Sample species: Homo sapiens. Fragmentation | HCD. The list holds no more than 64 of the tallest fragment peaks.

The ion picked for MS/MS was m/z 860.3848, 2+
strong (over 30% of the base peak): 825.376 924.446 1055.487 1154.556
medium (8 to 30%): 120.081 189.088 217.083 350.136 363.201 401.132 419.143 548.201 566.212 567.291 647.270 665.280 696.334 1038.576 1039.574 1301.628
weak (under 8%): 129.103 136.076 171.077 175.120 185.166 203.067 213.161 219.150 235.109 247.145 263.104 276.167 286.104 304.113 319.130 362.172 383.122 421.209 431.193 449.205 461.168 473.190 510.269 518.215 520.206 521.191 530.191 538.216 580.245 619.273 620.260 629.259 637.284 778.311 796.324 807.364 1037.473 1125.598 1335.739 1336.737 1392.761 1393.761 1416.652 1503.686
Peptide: SESDFVMVEEGFSTR
Reliability: 99%
Mods: none | Elemental formula: C73H110N18O28S | Calculated mass: 1718.7458 Da | Precursor mass error: +5.4 ppm | Bond coverage: 13 of 14 | Source protein: Antizyme inhibitor 2 (AZIN2, Q96A70) | Precursor neutral mass: 1718.755 Da
What each peak is:
imm F	120.08
y1	175.12
a2	189.09
int(SD)	203.07
b2	217.08
int(FV-CO)	219.15
int(FS)	235.11
int(FV)	247.15
int(DF)	263.10
y2	276.17
b3-H2O	286.10
b3	304.11
int(SDF)	350.14
int(DFV)	362.17
y3	363.20
b4-H2O	401.13
b4	419.14
int(SDFV)	449.21
y4	510.27
a5	538.22
b5-H2O	548.20
b5	566.21
y5	567.29
a6	637.28
b6-H2O	647.27
b6	665.28
y6	696.33
b7-H2O	778.31
b7	796.32
y7-H2O	807.36
y7	825.38
y8	924.45
y9-H2O	1037.47
y9	1055.49
y10	1154.56
y11	1301.63
y12	1416.65
y13	1503.69